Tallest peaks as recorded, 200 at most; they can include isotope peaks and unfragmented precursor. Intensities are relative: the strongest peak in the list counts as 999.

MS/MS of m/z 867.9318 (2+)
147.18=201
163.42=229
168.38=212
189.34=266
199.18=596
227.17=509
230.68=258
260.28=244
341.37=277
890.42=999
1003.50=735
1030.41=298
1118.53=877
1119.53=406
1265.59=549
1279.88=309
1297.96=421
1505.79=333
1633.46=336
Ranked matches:
1. LIENFDIDAEAESLR: strong, 90%
Elemental formula: C75H119N19O28
Calculated monoisotopic mass: 1733.8472 Da
Precursor mass error: +1.1 ppm
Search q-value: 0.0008
From protein: DNA-directed RNA polymerase subunit beta' (rpoC, A0QS66)
Taxon: Mycolicibacterium smegmatis
Neutral mass: 1733.849 Da
Order taken from the database: E3-N4, D8-R15
Ions assigned:
| m/z | ion |
|---|---|
| 890.42 | y8 |
| 1003.50 | y9 |
| 1118.53 | y10 |
| 1265.59 | y11 |
| 227.17 | b2 |
| 199.18 | a2 |
| 1119.53 | y10 13C |

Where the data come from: This one is from Mycolicibacterium smegmatis. The sample: material: cells; genotype: wild type (untagged); time: stationary phase (24 h); medium: Middlebrook 7H9 with 0.2% glycerol and 0.05% Tween 80; extract: anti-FLAG immunoprecipitation eluate. Digestion: trypsin. Acquisition details: instrument Orbitrap Fusion Lumos, fragmentation HCD.